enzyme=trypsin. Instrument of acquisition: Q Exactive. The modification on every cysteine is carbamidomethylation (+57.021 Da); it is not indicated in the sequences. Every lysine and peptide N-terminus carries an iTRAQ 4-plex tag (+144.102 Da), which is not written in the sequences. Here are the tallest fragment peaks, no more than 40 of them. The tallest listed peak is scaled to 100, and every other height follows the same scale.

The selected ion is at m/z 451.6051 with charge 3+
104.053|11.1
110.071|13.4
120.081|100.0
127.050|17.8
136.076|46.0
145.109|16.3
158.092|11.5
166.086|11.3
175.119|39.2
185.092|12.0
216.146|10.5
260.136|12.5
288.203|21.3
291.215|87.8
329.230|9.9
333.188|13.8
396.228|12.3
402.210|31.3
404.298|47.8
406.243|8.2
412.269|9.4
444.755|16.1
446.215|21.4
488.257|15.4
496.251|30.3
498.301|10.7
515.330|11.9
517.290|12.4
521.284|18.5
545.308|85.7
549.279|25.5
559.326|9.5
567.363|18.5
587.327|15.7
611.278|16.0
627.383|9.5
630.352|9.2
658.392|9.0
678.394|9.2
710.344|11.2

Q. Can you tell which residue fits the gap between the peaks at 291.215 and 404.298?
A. Taking the difference yields 113.083, in agreement with leucine or isoleucine (L/I), residue mass 113.084.

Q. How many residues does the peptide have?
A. Length: 9 residues.

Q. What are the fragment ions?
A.
mz,ion
291.215,y1
545.308,b4
404.298,y2
136.076,imm Y
567.363,y3
145.109,intact tag
216.146,b1
329.230,b2
412.269,b3-18
678.394,y4-17
658.392,b5

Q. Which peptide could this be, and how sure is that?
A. ALTDLQYIK (confidence 99%)